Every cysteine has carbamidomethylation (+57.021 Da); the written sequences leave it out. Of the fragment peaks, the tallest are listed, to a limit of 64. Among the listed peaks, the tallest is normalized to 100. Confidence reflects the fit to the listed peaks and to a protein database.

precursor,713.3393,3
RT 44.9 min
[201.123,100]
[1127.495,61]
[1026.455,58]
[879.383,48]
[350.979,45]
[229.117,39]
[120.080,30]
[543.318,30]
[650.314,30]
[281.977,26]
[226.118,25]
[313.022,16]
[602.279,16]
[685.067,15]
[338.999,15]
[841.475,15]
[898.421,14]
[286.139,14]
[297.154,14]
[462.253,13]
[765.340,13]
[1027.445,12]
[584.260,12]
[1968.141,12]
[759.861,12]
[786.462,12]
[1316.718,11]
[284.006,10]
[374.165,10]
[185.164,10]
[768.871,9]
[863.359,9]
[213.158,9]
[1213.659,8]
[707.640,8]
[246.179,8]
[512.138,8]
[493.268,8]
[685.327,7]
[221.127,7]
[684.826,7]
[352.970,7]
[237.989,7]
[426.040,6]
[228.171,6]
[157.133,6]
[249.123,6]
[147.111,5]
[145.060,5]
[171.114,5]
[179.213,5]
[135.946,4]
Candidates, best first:
- DLGSQTPQALTFNDGMSEVK: almost certain, 99%
Chemical formula: C90H144N24O34S | Precursor mass error: -1.7 ppm | Protein's organism: Homo sapiens
Matched peaks:
120.080  immonium F
145.060  internal-GS
147.111  y1
201.123  a2
221.127  internal-TF-CO
226.118  internal-PQ
228.171  y2-H2O
229.117  b2
246.179  y2
249.123  internal-TF
286.139  b3
297.154  y5++
374.165  y7-H2O++
462.253  y4
584.260  b6-H2O
602.279  b6
650.314  y6
759.861  y14-H2O++
765.340  y7
768.871  y14++
879.383  y8
898.421  b9
1026.455  y9
1127.495  y10

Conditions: Source species: Homo sapiens. Protein cleavage by trypsin. Ions fragmented via HCD.